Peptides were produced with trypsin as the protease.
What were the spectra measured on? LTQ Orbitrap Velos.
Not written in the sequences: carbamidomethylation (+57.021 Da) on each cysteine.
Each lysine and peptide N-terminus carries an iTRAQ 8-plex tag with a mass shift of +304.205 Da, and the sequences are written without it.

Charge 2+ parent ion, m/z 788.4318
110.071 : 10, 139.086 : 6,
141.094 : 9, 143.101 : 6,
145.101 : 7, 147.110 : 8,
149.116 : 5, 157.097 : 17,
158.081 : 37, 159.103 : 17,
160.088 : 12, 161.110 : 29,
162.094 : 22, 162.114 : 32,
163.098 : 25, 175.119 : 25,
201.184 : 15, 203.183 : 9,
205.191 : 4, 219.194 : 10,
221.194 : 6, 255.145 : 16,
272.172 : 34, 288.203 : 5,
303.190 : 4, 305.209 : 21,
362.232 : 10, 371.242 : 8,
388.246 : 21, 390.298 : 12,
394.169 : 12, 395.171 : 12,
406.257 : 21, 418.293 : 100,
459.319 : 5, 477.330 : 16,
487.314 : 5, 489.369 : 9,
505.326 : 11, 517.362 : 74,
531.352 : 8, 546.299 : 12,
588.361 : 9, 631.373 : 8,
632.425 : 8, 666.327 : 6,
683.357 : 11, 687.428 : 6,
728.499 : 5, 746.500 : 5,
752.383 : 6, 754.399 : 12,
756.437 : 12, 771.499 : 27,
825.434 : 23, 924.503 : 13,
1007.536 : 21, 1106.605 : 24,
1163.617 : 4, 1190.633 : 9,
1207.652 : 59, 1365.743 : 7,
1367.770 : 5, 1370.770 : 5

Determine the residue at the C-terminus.
Residue: arginine (R).

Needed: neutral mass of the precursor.
1574.849 Da, the result of (m/z minus 1.00728) times 2.

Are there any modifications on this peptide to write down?
Modified: yes (oxidation on M3).

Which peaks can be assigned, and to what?
imm H 110.071, y1+ 175.119, y2+ 288.203, b1+ 406.257, a2+ 477.330, b2-H2O+ 487.314, b2+ 505.326, y5+ 546.299, y6-NH3+ 666.327, y6+ 683.357, y7+ 754.399, p-CH4SO++ 756.437, y8+ 825.434, y9+ 924.503, y10-CH4SO+ 1007.536, y11-CH4SO+ 1106.605

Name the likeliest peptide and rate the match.
TVM[Oxidation]VAAHGNSLR
Posterior probability: 0.99

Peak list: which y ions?
y1, y2, y5, y6, y7, y8 and y9.

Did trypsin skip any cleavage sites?
No.

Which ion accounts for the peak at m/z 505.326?
The ion at m/z 505.326 is b2+, corresponding to the first 2 residues (TV), charge 1+.

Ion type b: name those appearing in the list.
b1 and b2.